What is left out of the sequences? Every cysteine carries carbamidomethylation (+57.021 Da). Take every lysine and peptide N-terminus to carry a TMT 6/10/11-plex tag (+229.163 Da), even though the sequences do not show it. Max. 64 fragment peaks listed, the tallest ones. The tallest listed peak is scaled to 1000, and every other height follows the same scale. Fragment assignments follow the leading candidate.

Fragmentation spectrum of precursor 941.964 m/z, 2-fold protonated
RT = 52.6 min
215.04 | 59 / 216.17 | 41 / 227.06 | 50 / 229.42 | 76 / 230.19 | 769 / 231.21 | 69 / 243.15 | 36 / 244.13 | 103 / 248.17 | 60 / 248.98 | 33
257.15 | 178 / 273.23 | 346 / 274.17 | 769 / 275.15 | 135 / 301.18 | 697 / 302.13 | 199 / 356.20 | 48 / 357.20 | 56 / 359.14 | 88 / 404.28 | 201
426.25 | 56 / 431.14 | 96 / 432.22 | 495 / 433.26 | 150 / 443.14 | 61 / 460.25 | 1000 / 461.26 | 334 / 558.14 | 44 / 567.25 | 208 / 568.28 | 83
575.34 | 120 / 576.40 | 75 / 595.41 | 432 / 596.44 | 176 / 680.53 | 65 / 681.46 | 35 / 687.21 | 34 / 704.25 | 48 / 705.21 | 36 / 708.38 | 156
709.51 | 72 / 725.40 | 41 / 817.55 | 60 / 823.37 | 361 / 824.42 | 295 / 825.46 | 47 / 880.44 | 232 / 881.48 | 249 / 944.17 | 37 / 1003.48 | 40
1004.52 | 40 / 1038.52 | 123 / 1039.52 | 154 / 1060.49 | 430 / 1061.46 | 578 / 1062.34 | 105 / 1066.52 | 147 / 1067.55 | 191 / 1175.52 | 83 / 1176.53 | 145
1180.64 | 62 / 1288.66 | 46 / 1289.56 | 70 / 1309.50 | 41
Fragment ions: y2 +VR 274.17; y4 +GE 460.25; y5 +D 575.34; y6 +E 704.25; y8 +WI 1003.48; y9 +G 1060.49; y10 +D 1175.52; y11 +I 1288.66; b1 +A 301.18; b2 +M 432.22; b3 +Y 595.41; b4 +I 708.38; b5 +D 823.37; b6 +G 880.44; b7 +W 1066.52; y2-NH3 257.15; y4-NH3 443.14; y6-NH3 687.21; a1 273.23; a2 404.28; a3 567.25; a4 680.53; a7 1038.52; b2 M+1 433.26; y4 M+1 461.26; b3 M+1 596.44; b4 M+1 709.51
ID: AMYIDGWIEDGEVR
Chance of being right: 99%
Formula: C81[13C]4H128N19[15N]O26S
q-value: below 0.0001
Protein: Calcium-activated chloride channel regulator 1 (Clca1, Q9D7Z6)
Precursor neutral mass: 1881.913 Da

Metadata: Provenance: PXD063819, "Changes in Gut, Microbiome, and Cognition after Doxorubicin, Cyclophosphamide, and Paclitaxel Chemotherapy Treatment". Sample origin: Mus musculus. Enzymatic digestion was performed using trypsin. Instrument of acquisition: Orbitrap Eclipse. Expect fragment mass errors of up to 0.5 m/z.